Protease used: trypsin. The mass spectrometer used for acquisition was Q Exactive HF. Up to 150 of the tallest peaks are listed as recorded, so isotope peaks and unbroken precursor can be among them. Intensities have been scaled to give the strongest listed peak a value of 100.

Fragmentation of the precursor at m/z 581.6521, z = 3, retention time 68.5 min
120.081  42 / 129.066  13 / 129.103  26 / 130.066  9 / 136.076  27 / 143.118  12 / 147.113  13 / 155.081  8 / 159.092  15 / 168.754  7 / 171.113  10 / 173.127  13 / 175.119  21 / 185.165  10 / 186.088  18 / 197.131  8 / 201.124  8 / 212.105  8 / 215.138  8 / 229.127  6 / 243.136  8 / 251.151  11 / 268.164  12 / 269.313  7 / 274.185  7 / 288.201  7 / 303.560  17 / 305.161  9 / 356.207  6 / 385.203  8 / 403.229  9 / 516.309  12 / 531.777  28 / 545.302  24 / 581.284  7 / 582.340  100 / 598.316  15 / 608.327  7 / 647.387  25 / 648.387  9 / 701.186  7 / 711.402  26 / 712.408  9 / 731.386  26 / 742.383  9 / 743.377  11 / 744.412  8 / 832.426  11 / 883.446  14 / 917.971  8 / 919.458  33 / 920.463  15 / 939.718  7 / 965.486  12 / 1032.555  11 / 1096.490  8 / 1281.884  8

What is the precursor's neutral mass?
1741.934 Da; that is (m/z − 1.00728) times 3.

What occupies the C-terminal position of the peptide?
Arginine (R).

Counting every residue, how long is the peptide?
Residues: 15.

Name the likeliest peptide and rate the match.
SKDLPGIISTWQELR
Probability correct: 99%

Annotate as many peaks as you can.
159.092 is W immonium, 175.119 is y1+, 268.164 is internal LPG, 288.201 is y2+, 356.207 is b7++, 545.302 is y4+, 598.316 is b6+, 711.402 is b7+, 712.408 is b7+ iso1, 731.386 is y5+, 832.426 is y6+, 919.458 is y7+, 920.463 is y7+ iso1, 1032.555 is y8+

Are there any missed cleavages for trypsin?
Missed sites: 1, after K2.

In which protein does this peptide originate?
Serine--tRNA ligase, mitochondrial (SARS2, Q9N0F3), residues 83 to 97.

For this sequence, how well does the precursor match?
With a calculated m/z of 581.6527, the error comes to -1.0 ppm.